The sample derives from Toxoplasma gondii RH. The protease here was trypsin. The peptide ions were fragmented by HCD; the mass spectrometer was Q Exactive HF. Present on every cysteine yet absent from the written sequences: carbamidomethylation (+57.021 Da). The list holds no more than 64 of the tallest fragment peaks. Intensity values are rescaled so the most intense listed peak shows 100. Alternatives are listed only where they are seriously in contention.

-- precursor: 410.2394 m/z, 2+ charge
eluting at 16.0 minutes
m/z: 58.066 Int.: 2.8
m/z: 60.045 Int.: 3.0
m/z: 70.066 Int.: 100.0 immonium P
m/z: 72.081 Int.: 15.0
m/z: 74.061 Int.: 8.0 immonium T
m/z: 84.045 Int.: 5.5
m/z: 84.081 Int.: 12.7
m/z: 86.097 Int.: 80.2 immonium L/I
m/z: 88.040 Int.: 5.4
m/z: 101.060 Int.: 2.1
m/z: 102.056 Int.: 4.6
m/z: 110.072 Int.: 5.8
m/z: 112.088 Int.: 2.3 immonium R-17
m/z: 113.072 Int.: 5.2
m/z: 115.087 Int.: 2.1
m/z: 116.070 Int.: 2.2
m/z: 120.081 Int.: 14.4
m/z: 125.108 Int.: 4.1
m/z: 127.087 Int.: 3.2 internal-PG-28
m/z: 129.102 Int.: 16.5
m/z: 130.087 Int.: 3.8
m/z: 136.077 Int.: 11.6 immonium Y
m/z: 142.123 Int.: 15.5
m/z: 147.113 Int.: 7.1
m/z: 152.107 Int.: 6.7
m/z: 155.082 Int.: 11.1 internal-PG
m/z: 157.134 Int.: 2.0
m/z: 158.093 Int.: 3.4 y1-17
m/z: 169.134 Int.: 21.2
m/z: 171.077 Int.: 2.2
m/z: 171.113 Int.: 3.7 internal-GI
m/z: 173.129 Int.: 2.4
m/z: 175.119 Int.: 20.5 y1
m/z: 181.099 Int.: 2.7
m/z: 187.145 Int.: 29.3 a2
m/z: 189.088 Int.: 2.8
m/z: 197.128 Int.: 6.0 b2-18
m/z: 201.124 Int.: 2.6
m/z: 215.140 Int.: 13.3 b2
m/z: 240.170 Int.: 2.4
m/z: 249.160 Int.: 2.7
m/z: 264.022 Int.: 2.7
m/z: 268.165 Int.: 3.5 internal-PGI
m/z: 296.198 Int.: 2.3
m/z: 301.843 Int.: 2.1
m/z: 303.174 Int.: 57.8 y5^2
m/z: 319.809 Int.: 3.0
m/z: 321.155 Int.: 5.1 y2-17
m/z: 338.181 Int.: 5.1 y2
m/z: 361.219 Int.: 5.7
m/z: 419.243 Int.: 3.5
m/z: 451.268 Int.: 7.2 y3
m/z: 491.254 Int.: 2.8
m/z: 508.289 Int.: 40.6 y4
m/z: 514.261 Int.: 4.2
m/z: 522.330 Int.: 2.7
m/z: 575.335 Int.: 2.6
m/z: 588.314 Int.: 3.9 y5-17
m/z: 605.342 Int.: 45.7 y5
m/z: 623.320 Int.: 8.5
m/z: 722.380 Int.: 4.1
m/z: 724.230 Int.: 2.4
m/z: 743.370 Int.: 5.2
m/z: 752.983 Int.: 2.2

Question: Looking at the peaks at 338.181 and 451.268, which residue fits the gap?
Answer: The spacing of 113.087 matches leucine or isoleucine (L/I), whose residue mass is 113.084.

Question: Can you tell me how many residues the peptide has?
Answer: It has 7 residues.

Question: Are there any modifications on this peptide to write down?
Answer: No, there is none to report.

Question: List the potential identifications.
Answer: LTPGIYR, 95%

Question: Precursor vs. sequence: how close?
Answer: Taking 410.2398 as the calculated m/z, the error equals -1.0 ppm.

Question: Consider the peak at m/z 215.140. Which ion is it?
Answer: What appears at m/z 215.140 is b2, namely the first 2 residues (LT), charge 1+.

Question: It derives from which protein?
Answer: Rhoptry neck protein RON4 (TGRH88_073840, A0A7J6K3N7), residues 50 to 56.